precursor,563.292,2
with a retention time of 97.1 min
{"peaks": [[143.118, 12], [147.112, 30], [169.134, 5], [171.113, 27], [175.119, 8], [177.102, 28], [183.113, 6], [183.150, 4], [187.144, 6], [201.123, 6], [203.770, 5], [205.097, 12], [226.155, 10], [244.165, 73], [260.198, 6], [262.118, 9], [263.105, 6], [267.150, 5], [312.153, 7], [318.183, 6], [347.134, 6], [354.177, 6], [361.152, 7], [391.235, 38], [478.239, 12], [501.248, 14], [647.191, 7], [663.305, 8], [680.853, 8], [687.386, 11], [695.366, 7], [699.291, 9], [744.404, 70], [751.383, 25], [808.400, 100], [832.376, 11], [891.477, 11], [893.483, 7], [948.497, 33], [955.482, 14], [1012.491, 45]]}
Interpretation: LGFGGGM[Oxidation]VFPK (0.99)
Mods: oxidation on M7 | Molecular formula: C53H80N12O13S | Theoretical neutral mass: 1124.5689 Da | Bond coverage: 7 of 10 | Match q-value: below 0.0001 | Protein: Uncharacterized protein (Bd1106, Q6MNX2) | Protein positions: 186-196 | Organism: Bdellovibrio bacteriovorus | Neutral mass: 1124.569 Da | Stretches of unproven order: G5-V8
What each peak is:
a2: 143.118
y1: 147.112
b2: 171.113
internal-GF-CO: 177.102
internal-GF: 205.097
y2-H2O: 226.155
y2: 244.165
internal-GFG: 262.118
b3: 318.183
internal-GGM[Oxidation]V: 361.152
y3: 391.235
y9(2+): 478.239
y7-CH4SO: 687.386
y8-CH4SO: 744.404
y7: 751.383
y8: 808.400
y9-CH4SO: 891.477
y10-CH4SO: 948.497
y9: 955.482
y10: 1012.491

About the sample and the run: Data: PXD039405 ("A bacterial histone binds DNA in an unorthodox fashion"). Sample details: organism: Bdellovibrio bacteriovorus; material: cells; extract: whole cell extract; method: Q Exactive, HCD, 120 min gradient. Peptides were produced with trypsin as the protease. Dissociation method: HCD.